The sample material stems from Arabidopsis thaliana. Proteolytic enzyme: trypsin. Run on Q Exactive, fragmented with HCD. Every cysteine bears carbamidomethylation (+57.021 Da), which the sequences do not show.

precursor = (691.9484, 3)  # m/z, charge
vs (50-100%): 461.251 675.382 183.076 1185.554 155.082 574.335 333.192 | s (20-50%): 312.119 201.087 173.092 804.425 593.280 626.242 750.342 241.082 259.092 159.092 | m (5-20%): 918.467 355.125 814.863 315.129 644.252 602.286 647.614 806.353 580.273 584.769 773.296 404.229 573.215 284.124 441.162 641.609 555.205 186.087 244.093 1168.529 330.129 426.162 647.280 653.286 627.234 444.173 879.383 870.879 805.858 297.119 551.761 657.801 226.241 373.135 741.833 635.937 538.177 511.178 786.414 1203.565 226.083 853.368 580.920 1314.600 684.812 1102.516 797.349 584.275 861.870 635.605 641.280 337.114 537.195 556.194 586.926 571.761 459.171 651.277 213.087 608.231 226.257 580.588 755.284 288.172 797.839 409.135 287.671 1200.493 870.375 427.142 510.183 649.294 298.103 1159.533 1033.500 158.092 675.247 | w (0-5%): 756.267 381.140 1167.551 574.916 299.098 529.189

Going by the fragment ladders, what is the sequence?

The precursor has m/z 691.9484 and charge 3+, which gives a neutral mass of 2072.823 Da.

Starting from water plus a proton (19.018), the y series reads from the C-terminus:
y2 333.192: +314.174 = a gap (could be K + W, in either order)
y3 404.229: +71.037 = A
y4 461.251: +57.022 = G
y5 574.335: +113.084 = L/I
y6 675.382: +101.047 = T
y7 804.425: +129.043 = E
y8 918.467: +114.042 = N
y9 1033.500: +115.033 = D
y10 1200.493: +166.993 = S(+79.97)
MH+ minus the last y ion: 873.34 = an unread stretch

Take a proton (1.007) as the start and read the b series from the N-terminus:
b2 201.087: +200.080 = a gap (could be A + E, in either order)
b3 330.129: +129.042 = E
b4 459.171: +129.042 = E
b5 573.215: +114.044 = N
b6 644.252: +71.037 = A
b7 773.296: +129.044 = E

Across the two ladders, b 773.296 to the complement of y 1200.493: 101.05 = T

Together the steps give <gap 200.080>EENAETS[Phospho]DNETLGA<gap 314.174>, with each open stretch written as its mass. L = Leu or Ile.

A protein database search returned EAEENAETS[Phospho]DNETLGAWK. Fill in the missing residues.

The gap of 200.080 is EA, calculated 200.080.
The gap of 314.174 is WK, calculated 314.174.
The peptide's calculated mass is 2072.821 Da.

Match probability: 99%
Ion assignments: internal NA-CO at 158.09, immonium W at 159.09, a2 at 173.09, b2-H2O at 183.08, internal NA at 186.09, b2 at 201.09, internal EN-H2O at 226.08, internal EE-H2O at 241.08, internal EN at 244.09, internal EE at 259.09, y5++ at 287.67, internal ENA-H2O at 297.12, b3-H2O at 312.12, internal ENA at 315.13, b3 at 330.13, y2 at 333.19, internal EEN-H2O at 355.13, internal EEN at 373.14, y3 at 404.23, b4-H2O at 441.16, internal AEEN at 444.17, b4 at 459.17, y4 at 461.25, y10-H3PO4++ at 551.76, b5-H2O at 555.21, b5-NH3 at 556.19, b5 at 573.22, y5 at 574.34, y11-H3PO4++ at 602.29, b6-H2O at 626.24, b6 at 644.25, y11++ at 651.28, y6 at 675.38, b7-H2O at 755.28, b7-NH3 at 756.27, b7 at 773.30, y7-H2O at 786.41, y7 at 804.43, y8 at 918.47, y9 at 1033.50, y10-H3PO4 at 1102.52, y10 at 1200.49, y11-H3PO4 at 1203.57